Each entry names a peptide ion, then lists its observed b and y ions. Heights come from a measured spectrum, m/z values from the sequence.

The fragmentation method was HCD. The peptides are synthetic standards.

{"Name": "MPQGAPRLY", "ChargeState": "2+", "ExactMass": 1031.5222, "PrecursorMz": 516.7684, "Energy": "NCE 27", "peakList": [[182.081,20,"y1"],[229.101,50,"b2"],[274.663,20,"y4^2"],[357.159,50,"b3"],[402.722,50,"y7^2"],[414.181,20,"b4"],[426.231,10,"b8^2"],[451.248,1000,"y8^2"],[485.218,30,"b5"],[548.319,120,"y4"],[619.356,40,"y5"],[676.378,320,"y6"],[804.436,230,"y7"],[901.489,130,"y8"]]}

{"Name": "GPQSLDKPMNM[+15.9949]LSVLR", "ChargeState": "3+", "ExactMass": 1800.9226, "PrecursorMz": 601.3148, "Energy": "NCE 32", "peakList": [[155.081,670,"b2"],[175.119,280,"y1"],[283.140,220,"b3"],[288.203,120,"y2"],[367.715,20,"y6^2"],[370.172,130,"b4"],[387.271,120,"y3"],[424.737,20,"y7^2"],[474.303,580,"y4"],[483.256,50,"b5"],[490.257,20,"y8^2"],[534.761,20,"b10^2"],[538.783,640,"y9^2"],[587.388,430,"y5"],[598.283,30,"b6"],[602.831,440,"y10^2"],[608.278,30,"b11^2"],[660.344,430,"y11^2"],[716.886,310,"y12^2"],[726.378,30,"b7"],[734.423,110,"y6"],[760.402,1000,"y13^2"],[824.431,250,"y14^2"],[848.466,180,"y7"],[954.471,30,"b9"],[979.506,80,"y8"],[1068.514,20,"b10"],[1076.559,950,"y9"],[1204.654,30,"y10"],[1319.681,40,"y11"]]}

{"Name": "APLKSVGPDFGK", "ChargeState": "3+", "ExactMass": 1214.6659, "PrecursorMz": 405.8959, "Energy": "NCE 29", "peakList": [[147.113,357,"y1"],[169.097,893,"b2"],[282.181,321,"b3"],[351.203,250,"y3"],[467.753,839,"y9^2"],[497.308,89,"b5"],[524.295,589,"y10^2"],[563.282,71,"y5"],[572.822,268,"y11^2"],[620.304,71,"y6"],[719.372,36,"y7"],[806.404,89,"y8"],[934.499,1000,"y9"],[1047.583,125,"y10"]]}